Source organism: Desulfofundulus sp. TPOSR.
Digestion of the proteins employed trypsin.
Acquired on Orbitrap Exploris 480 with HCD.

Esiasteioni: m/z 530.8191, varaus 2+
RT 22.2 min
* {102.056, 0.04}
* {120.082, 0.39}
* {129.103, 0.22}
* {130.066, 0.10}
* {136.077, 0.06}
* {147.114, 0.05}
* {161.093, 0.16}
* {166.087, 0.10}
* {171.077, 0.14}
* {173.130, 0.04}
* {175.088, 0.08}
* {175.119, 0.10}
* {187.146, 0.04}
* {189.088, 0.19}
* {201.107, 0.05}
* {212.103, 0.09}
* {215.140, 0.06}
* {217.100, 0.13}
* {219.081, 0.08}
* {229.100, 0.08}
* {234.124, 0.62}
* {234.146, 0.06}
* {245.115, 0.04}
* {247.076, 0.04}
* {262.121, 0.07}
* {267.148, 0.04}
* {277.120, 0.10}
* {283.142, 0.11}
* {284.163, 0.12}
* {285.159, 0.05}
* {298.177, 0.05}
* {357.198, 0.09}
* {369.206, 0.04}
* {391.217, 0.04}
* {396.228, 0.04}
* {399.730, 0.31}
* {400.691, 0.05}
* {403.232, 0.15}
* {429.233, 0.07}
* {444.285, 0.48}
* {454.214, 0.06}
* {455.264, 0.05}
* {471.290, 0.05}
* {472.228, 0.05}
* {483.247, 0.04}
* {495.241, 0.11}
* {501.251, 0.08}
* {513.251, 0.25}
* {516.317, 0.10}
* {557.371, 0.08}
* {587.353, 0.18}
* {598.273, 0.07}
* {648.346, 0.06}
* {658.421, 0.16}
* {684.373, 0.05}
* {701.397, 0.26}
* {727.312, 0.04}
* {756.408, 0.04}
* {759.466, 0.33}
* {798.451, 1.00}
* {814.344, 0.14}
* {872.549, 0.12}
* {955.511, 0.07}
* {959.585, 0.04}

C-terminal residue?
That is lysine (K).

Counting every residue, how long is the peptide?
Residues: 10.

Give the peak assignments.
y1-H2O at 129.103; y1 at 147.114; a2 at 161.093; b2-H2O at 171.077; b2 at 189.088; y2 at 234.146; b3-H2O at 284.163; int. PIS at 298.177; y4 at 444.285; y9-H2O++ at 471.290; y5 at 557.371; y6 at 658.421; y7 at 759.466; y8 at 872.549; y9 at 959.585

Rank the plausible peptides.
TSLTTIPISK, probability 99%

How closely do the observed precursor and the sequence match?
Calculated m/z 530.8161 implies an error of +5.7 ppm.

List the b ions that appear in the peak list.
b2.